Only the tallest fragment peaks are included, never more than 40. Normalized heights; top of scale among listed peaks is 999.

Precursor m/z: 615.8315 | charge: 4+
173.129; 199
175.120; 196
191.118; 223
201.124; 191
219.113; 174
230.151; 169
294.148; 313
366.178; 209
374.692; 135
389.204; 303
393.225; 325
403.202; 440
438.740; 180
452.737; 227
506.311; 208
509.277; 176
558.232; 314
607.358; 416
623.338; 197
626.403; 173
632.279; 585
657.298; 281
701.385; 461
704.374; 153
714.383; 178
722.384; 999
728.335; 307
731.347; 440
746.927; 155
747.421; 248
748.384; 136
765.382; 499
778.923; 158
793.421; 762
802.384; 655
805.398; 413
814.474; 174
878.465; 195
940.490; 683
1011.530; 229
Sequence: GVGPNKDHVLLDLSHIGAETIM[Oxidation]K
Reliability: 90%
Elemental formula: C107H178N30O34S
Calculated monoisotopic mass: 2459.2842 Da
Share of listed intensity explained: 38%
Bonds covered: 7 of 22
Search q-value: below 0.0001
Neutral mass: 2459.297 Da
Residues the ladder does not order: G1-H8, L11-D12, L13-H15, G17-I21, M22-K23
What each peak is:
y2 +M[Oxidation]K: 294.148
y7: 765.382
y8 +I: 878.465
y13 2+: 722.384
y14 2+ +L: 778.923
b8: 805.398
b8 2+: 403.202
b9 2+ +V: 452.737
b10 2+ +L: 509.277
b12 2+ +LD: 623.338
y2-CH4SO: 230.151
y7-CH4SO: 701.385
y8-CH4SO: 814.474
y14-CH4SO 2+: 746.927
b14-H2O 2+: 714.383

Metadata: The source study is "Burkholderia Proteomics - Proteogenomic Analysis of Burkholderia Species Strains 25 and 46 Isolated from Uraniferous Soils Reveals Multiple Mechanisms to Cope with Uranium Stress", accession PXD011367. The sample was prepared from Burkholderia sp. H5.7(2011). Experimental condition: strain: SRS-46; genome: SAMN08567954; material: cells; treatment: untreated (no uranium); dose: 0 µM uranium; time: 1 day; medium: 4 M medium with 0.04% yeast extract. Proteins were digested with trypsin. The instrument used was Q Exactive.